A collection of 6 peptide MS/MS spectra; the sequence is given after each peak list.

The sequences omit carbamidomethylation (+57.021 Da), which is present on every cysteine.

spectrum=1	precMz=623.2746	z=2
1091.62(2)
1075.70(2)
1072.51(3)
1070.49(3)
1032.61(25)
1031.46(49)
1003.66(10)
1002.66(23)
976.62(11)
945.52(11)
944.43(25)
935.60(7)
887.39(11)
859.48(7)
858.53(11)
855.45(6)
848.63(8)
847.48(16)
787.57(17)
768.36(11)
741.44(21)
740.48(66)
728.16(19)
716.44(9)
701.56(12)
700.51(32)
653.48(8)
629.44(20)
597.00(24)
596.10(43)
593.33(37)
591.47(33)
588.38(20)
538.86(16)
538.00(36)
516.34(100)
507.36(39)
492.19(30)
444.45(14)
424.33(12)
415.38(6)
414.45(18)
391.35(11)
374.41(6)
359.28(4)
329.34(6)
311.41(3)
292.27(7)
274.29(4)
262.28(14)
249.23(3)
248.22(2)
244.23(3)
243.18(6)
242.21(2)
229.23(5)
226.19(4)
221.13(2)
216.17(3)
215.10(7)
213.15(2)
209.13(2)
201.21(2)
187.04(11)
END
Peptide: DVSGM(+15.99)FTTESR (0.99)
Annotated peaks:
* 187.04 = a2
* 215.10 = b2
* 262.28 = y2
* 274.29 = a3
* 359.28 = b4
* 391.35 = y3
* 444.45 = y7²⁺
* 492.19 = y4
* 507.36 = y9-H2O²⁺
* 516.34 = y9²⁺
* 593.33 = y5
* 740.48 = y6
* 741.44 = y6 isotope
* 855.45 = b8
* 887.39 = y7
* 944.43 = y8
* 945.52 = y8 isotope
* 1031.46 = y9
* 1032.61 = y9 isotope

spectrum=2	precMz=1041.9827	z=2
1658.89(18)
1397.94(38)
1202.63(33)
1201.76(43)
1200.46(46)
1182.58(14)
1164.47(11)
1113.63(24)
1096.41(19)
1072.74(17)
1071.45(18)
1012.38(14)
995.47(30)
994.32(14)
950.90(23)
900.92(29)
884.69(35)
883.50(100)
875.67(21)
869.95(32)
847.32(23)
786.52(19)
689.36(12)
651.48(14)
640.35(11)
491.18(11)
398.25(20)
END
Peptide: TSSASPSQHETSPPPQTSEK (0.90)
Annotated peaks:
* 689.36 = y6
* 786.52 = y7
* 883.50 = y8
* 884.69 = y8 isotope
* 994.32 = b10-H2O
* 995.47 = b10-NH3
* 1012.38 = b10
* 1071.45 = y10
* 1096.41 = b11-NH3
* 1113.63 = b11
* 1182.58 = b12-H2O or y11-H2O
* 1200.46 = y11 or b12

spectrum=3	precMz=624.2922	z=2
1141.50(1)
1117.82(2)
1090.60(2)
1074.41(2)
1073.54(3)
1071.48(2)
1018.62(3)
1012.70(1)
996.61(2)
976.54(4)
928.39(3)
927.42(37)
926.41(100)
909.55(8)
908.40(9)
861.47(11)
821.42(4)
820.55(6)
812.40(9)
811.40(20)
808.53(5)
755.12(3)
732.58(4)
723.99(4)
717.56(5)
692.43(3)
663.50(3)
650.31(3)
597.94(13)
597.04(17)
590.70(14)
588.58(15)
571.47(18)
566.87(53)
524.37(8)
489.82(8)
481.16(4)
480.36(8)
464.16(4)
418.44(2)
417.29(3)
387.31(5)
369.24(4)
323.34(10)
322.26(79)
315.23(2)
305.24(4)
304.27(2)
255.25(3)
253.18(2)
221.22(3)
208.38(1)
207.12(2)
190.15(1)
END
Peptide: DRDSHTVDFR (0.98)
Annotated peaks:
* 255.25 = b2-NH3
* 304.27 = y2-H2O
* 305.24 = y2-NH3
* 322.26 = y2
* 369.24 = b3-H2O
* 387.31 = b3
* 566.87 = y9²⁺
* 811.40 = b7
* 812.40 = b7 isotope
* 861.47 = y7
* 908.40 = b8-H2O
* 926.41 = b8
* 927.42 = b8 isotope
* 976.54 = y8
* 1073.54 = b9
* 1074.41 = b9 isotope

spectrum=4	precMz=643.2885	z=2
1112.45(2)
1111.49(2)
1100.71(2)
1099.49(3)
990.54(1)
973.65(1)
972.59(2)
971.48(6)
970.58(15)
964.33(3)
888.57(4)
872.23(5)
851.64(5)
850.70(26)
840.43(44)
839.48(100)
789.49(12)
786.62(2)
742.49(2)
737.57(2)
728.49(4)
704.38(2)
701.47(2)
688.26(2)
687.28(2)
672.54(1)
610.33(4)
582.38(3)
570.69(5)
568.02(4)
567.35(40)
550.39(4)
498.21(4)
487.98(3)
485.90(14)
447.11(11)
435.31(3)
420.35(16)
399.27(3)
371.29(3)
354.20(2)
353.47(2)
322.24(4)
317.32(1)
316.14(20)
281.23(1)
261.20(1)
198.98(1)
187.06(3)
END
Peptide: DAEMPCFLFR (0.99)
Annotated peaks:
* 187.06 = b2
* 316.14 = b3
* 322.24 = y2
* 420.35 = y6²⁺
* 435.31 = y3
* 447.11 = b4
* 485.90 = y7²⁺
* 550.39 = y8²⁺
* 582.38 = y4
* 742.49 = y5
* 839.48 = y6
* 840.43 = y6 isotope
* 964.33 = b8
* 970.58 = y7
* 971.48 = y7 isotope
* 1099.49 = y8
* 1111.49 = b9
* 1112.45 = b9 isotope

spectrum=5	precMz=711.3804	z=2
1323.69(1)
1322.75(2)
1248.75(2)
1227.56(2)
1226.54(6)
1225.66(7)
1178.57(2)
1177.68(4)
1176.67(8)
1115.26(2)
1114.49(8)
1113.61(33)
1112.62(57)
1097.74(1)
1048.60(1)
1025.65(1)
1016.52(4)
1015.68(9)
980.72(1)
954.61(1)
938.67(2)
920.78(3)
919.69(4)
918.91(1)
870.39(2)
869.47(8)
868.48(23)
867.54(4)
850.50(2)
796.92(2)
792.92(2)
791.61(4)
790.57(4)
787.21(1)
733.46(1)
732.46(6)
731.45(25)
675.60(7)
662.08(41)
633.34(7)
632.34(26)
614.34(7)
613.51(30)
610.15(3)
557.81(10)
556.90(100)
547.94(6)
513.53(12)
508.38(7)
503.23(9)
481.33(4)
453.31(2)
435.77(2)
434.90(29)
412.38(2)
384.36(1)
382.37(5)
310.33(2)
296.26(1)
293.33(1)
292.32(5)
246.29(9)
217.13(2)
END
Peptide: VPLPFHVEQEAR (0.99)
Annotated peaks:
* 246.29 = y2
* 292.32 = b3-H2O
* 310.33 = b3
* 434.90 = y7²⁺
* 503.23 = y4
* 508.38 = y8²⁺
* 547.94 = y9-H2O²⁺
* 556.90 = y9²⁺
* 613.51 = y10²⁺
* 632.34 = y5
* 633.34 = y5 isotope
* 662.08 = y11²⁺
* 731.45 = y6
* 732.46 = y6 isotope
* 790.57 = b7
* 850.50 = y7-H2O
* 868.48 = y7
* 869.47 = y7 isotope
* 919.69 = b8
* 920.78 = b8 isotope
* 1015.68 = y8
* 1016.52 = y8 isotope
* 1112.62 = y9
* 1113.61 = y9 isotope
* 1176.67 = b10
* 1177.68 = b10 isotope
* 1225.66 = y10
* 1226.54 = y10 isotope

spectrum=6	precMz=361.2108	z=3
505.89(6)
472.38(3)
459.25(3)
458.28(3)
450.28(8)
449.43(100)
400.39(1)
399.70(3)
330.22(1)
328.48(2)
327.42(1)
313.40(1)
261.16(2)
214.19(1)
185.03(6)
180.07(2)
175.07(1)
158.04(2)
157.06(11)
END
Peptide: IAQIAMGIHK (0.90)
Annotated peaks:
* 157.06 = a2 or b3²⁺
* 185.03 = b2
* 399.70 = b8²⁺
* 449.43 = y8²⁺
* 459.25 = b9-H2O²⁺

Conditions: The biological material was derived from Mus musculus. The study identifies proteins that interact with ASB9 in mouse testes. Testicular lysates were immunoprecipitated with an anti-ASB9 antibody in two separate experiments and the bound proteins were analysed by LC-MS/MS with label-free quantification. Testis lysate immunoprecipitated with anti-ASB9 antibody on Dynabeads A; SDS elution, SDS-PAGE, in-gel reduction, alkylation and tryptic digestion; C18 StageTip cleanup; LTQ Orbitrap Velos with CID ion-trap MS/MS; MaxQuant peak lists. The proteins underwent trypsin digestion. Source instrument: LTQ Orbitrap Velos. Fragments were measured at unit resolution, so match them within 0.5 m/z.